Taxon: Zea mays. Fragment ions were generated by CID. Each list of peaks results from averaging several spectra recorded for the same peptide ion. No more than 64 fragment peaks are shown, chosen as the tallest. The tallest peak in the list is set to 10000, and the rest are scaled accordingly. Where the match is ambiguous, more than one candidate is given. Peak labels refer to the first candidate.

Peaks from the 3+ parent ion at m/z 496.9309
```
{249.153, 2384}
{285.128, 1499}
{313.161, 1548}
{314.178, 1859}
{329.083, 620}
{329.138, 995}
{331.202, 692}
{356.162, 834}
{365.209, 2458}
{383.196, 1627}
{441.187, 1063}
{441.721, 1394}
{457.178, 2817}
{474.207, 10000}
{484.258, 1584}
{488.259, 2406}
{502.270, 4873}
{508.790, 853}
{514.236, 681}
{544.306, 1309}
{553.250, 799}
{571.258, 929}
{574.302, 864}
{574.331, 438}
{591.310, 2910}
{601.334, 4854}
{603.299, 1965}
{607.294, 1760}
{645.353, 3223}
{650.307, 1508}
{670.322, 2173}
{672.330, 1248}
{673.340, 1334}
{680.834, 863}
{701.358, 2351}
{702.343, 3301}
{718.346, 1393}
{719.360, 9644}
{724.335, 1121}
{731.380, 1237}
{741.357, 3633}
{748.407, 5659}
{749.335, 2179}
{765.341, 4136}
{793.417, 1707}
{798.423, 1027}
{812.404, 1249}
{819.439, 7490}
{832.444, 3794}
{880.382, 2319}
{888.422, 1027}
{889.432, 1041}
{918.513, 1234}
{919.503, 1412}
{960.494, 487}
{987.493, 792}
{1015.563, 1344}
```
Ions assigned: internal HF (285.128); b(3)+ (314.178); internal HFA (356.162); y(3)+ (365.209); b(4)-NH3+ (457.178); b(4)+ (474.207); y(4)-H2O+ (484.258); y(4)+ (502.270); b(5)-H2O+ (553.250); b(5)+ (571.258); y(5)+ (601.334); b(6)+ (670.322); y(12)-NH3++ (672.330); y(12)++ (680.834); b(7)-NH3+ (724.335); y(6)-NH3+ (731.380); b(7)+ (741.357); y(6)+ (748.407); y(7)+ (819.439); b(8)+ (888.422); b(8)+ isotope (889.432); y(8)+ (918.513); y(8)+ isotope (919.503); b(9)+ (987.493); y(9)+ (1015.563)
Leading candidate: KGQC[+57.0215]PVAFVHFAK [very high]
Formula: C69H105N19O16S
Share of listed intensity explained: 50%
Bonds covered: 9 of 12
Order taken from the database: G2-Q3, F11-K13